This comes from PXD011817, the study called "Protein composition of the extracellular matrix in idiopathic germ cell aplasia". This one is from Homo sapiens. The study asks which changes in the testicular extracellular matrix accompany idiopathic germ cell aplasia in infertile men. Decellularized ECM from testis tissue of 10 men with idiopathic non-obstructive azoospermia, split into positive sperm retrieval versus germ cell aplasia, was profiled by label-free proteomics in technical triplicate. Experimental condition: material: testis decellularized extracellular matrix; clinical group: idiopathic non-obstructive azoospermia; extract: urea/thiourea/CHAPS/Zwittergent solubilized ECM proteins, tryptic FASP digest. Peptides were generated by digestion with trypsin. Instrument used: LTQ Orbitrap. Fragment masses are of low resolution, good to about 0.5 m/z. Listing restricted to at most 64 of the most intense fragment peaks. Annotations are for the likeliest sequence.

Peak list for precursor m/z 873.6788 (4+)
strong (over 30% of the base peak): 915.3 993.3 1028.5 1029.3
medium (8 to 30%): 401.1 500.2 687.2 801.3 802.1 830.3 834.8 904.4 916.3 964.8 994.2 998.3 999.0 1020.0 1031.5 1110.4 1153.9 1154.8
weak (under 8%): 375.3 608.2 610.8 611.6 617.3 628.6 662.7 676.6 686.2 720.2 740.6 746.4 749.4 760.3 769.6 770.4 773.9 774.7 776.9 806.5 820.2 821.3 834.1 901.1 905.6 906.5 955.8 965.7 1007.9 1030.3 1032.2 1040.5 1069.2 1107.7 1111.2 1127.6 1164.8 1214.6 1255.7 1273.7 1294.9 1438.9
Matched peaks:
y3 375.3
y9 1127.6
y10 1214.6
y13^2+ 801.3
y15^2+ 915.3
y16^2+ 964.8
y17^2+ 993.3
y18^2+ 1028.5
y19^2+ 1110.4
y20^2+ 1153.9
y23^2+ 1294.9
y26^3+ 998.3
y27^3+ 1031.5
b3 401.1
b4 500.2
b7 904.4
b11 1273.7
b9-18 1040.5
b7 iso1 905.6
Putative IDs:
#1 (+43.01)-DELVKFEPGQSYAGVVQYSHSQMQEHVSLR (0.85)
Calculated mass: 3490.6576 Da; Mass error: +8.2 ppm; Share of listed intensity explained: 49%; Protein match: Collagen alpha-1(VI) chain (COL6A1, P12109); Position in protein: 648-677; Order taken from the database: D1-L3, K5-E7, P8-Q10, V16-Q17, Y18-H20, Q22-V27, S28-R30